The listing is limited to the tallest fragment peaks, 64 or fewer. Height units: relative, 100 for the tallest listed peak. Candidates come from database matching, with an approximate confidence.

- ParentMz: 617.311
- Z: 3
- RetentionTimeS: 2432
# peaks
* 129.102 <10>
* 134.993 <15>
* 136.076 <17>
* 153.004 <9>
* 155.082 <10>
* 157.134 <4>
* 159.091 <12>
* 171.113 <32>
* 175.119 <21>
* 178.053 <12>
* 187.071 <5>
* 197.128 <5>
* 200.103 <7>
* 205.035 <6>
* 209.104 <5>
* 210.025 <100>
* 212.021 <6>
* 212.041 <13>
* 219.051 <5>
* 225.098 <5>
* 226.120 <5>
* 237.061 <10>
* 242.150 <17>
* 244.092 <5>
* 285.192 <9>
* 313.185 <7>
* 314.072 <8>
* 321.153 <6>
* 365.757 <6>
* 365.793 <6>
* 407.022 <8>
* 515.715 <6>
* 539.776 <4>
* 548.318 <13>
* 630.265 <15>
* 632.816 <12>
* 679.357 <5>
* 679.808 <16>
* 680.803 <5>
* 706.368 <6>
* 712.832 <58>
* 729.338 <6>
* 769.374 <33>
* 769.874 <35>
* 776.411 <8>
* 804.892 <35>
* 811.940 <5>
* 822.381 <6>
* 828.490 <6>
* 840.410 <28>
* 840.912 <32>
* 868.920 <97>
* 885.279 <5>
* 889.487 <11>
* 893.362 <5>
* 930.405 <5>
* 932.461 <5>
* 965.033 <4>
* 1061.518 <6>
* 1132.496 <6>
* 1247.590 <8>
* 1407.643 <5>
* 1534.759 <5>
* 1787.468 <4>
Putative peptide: LGAAIC[Carbamidomethyl]WENRMPLYR
How sure: 0.50
Alternative assignments: IGAAIC[Carbamidomethyl]WENRMPLYR (0.50)
Observed mass: 1848.911 Da
Fragment annotation (top candidate): 175.119 [y1]; 548.318 [y4]; 679.357 [y5]; 539.776 [y8++]; 632.816 [y9++]; 712.832 [y10++]; 769.374 [y11++]; 804.892 [y12++]; 840.410 [y13++]; 868.920 [y14++]; 171.113 [b2]; 242.150 [b3]; 313.185 [b4]; 321.153 [y2-NH3]; 1061.518 [y8-NH3]; 1247.590 [y9-NH3]; 285.192 [a4]; 200.103 [internal-GAA]; 244.092 [internal-EN]; 136.076 [Y immonium]; 159.091 [W immonium]; 769.874 [y11++ iso1]; 840.912 [y13++ iso1]

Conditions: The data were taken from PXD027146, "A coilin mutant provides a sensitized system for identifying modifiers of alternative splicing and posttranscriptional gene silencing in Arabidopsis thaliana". The analysed material came from Arabidopsis thaliana. Sample details: strain: Col-0; material: seedlings; time: 2 weeks old. The protease here was trypsin. Tandem mass spectra were obtained on Q Exactive by means of HCD fragmentation.